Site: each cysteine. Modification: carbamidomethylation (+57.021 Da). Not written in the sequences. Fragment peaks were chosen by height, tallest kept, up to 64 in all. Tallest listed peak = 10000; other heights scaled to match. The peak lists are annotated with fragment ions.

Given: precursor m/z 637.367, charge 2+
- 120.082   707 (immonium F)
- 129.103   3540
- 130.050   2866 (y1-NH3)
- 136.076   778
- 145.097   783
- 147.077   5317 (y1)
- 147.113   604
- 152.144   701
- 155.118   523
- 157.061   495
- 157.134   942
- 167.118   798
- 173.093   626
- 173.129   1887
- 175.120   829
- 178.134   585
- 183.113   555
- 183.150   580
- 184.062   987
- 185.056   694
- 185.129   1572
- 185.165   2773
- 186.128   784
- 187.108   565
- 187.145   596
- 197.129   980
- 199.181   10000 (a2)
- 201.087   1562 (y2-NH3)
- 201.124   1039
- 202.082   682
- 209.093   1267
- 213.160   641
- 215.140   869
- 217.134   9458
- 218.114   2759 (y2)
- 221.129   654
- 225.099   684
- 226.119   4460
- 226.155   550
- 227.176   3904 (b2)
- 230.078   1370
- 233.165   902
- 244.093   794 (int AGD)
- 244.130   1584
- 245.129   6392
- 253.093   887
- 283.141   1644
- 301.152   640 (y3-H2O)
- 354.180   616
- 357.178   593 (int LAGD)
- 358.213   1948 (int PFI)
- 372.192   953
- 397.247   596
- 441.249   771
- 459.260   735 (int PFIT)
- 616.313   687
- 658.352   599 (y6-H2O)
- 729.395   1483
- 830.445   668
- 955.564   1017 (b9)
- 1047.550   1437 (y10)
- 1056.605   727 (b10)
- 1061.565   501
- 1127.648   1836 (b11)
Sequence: ILAGDKPFITAQ
Estimated confidence: 60%
Observed mass: 1272.719 Da

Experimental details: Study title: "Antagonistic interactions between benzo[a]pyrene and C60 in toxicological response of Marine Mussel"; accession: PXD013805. The sample was taken from Mytilus galloprovincialis. Sample conditions: material: digestive gland. Protein cleavage by trypsin. Note that the instrument was LTQ Orbitrap Velos.